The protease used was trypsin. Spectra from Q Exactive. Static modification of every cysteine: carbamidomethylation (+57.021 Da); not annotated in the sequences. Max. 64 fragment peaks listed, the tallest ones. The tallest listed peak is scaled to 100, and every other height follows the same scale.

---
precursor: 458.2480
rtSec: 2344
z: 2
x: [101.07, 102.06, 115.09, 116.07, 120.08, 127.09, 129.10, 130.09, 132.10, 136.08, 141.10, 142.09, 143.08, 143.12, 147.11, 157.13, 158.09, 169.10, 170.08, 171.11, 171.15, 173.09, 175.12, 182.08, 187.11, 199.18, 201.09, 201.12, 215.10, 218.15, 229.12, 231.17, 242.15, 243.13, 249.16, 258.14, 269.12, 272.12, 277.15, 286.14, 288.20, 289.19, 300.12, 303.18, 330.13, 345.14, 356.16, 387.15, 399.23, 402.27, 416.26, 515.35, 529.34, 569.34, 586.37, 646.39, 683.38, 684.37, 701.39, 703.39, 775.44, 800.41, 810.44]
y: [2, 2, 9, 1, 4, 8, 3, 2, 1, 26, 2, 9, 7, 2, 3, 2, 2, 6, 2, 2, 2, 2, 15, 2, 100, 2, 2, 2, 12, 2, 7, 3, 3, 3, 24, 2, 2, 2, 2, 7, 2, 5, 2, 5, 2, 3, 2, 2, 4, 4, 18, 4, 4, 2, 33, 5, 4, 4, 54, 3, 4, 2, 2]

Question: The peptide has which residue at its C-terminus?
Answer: Arginine, symbol R.

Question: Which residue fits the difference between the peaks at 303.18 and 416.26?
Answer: With a residue mass of 113.08, leucine or isoleucine (L/I) matches the gap of 113.08.

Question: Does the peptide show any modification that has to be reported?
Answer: No, none.

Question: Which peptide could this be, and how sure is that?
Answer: DVDGILQR
Confidence in the match: high, 99%

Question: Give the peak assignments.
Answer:
175.12,y1
303.18,y2
416.26,y3
529.34,y4
586.37,y5
701.39,y6
215.10,b2
330.13,b3
387.15,b4
158.09,y1-NH3
399.23,y3-NH3
569.34,y5-NH3
683.38,y6-H2O
684.37,y6-NH3
187.11,a2
143.12,GI-CO internal
171.11,GI internal
242.15,LQ internal
272.12,VDG internal
101.07,imm Q

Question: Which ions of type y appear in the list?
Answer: y1, y2, y3, y4, y5 and y6.

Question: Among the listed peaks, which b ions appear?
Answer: b2, b3 and b4.

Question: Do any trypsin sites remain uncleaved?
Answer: Zero.